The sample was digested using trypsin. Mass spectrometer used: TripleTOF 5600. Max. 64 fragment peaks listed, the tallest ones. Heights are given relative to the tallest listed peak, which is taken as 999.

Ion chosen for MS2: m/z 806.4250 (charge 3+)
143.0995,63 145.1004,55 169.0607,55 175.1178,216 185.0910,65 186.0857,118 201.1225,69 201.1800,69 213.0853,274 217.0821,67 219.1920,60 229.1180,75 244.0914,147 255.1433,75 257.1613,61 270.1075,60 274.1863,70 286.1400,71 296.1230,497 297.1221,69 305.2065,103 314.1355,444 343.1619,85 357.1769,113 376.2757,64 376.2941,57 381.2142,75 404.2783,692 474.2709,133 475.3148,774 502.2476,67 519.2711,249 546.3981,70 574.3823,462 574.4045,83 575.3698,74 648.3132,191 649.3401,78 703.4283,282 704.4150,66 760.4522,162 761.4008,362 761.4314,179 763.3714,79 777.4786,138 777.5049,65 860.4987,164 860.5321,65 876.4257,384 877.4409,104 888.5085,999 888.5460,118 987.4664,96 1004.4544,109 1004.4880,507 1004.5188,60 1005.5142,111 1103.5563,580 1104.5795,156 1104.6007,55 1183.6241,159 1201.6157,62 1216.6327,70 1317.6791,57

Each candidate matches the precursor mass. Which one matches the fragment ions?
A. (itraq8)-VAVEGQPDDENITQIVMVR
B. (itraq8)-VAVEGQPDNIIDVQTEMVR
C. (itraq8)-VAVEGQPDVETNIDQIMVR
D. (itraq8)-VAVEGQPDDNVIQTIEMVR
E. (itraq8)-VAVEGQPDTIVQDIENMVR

The peptide is (itraq8)-VAVEGQPDTIVQDIENMVR (E).

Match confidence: very high
Assignments: y1+ +R at 175.1178, y2+ +V at 274.1863, y4+ +NM at 519.2711, y5+ +E at 648.3132, y6+ +I at 761.4008, y7+ +D at 876.4257, y8+ +Q at 1004.4880, y9+ +V at 1103.5563, y10+ +I at 1216.6327, y11+ +T at 1317.6791, b1+ +(itraq8)-V at 404.2783, b2+ +A at 475.3148, b3+ +V at 574.3823, b4+ +E at 703.4283, b5+ +G at 760.4522, b6+ +Q at 888.5085, b9+ +PDT at 1201.6157, y2-NH3+ at 257.1613, y4-NH3+ at 502.2476, y8-NH3+ at 987.4664, b9-H2O+ at 1183.6241, a3+ at 546.3981, internal PD-CO at 185.0910, internal GQ at 186.0857, internal VE-CO at 201.1225, internal PD at 213.0853, internal DT at 217.0821, internal VE at 229.1180, internal QD at 244.0914, internal VEG at 286.1400, internal PDT-H2O at 296.1230, internal PDT at 314.1355, internal VQD at 343.1619, internal QDI at 357.1769